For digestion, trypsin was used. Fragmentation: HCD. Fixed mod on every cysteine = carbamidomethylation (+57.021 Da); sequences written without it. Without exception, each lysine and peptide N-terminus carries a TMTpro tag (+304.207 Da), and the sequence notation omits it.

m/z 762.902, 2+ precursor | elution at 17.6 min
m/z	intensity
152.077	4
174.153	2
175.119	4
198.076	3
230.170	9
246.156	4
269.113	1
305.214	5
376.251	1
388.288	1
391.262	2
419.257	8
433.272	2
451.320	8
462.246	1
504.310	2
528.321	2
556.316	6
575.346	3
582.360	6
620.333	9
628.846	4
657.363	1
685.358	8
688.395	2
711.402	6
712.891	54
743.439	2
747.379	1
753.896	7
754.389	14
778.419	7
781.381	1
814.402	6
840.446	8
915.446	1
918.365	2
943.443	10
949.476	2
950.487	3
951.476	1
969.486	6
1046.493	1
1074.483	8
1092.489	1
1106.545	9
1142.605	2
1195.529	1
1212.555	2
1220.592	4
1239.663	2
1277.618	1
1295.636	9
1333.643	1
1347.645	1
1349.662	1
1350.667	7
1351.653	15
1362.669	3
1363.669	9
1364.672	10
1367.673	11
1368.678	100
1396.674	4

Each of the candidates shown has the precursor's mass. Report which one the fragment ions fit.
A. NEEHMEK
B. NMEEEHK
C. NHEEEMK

Option C. Matched b and y ions: 6 for A, 4 for B and 12 for C.

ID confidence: very high, 99%
Identified fragments: precursor-NH3++ = 754.389 | b5+ = 943.443 | y6+ = 1106.545 | b1+ = 419.257 | b3+ = 685.358 | y4+ = 840.446 | b6+ = 1074.483 | y1+ = 451.320 | precursor-H2O++ = 753.896 | b4+ = 814.402 | y5+ = 969.486 | y3+ = 711.402 | y2+ = 582.360 | b2+ = 556.316 | cleaved tag = 305.214 | a2+ = 528.321 | a1+ = 391.262 | a3+ = 657.363 | a6+ = 1046.493 | a5+ = 915.446 | y5-H2O+ = 951.476